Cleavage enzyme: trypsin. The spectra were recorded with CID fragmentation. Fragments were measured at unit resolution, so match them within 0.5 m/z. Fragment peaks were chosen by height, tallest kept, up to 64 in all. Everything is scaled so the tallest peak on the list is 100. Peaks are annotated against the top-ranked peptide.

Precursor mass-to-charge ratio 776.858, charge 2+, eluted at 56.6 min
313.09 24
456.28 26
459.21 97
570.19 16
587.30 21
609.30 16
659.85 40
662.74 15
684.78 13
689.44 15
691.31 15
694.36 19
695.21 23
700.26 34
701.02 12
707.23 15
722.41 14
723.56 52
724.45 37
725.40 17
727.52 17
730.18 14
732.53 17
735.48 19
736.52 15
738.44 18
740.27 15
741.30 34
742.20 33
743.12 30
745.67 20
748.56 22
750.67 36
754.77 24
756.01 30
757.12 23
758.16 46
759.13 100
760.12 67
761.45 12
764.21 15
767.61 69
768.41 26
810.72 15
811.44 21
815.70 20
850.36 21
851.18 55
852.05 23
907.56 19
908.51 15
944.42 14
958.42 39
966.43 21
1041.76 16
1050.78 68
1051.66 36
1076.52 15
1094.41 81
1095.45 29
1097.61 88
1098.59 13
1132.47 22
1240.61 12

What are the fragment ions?
459.21,y4
587.30,y5 +Q
700.26,y6 +L
944.42,y8 +DE
1132.47,y10 +GM
659.85,y11++ +W
609.30,b5
966.43,b8 +DEL
1094.41,b9 +Q
570.19,y5-NH3
811.44,y7-H2O
1076.52,b9-H2O
767.61,prec-H2O++
1095.45,b9 M+1

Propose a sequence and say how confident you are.
YAWGMDELQPQSK
Match probability: 99%

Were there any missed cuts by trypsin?
The peptide contains none.

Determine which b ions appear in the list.
b5, b8 and b9.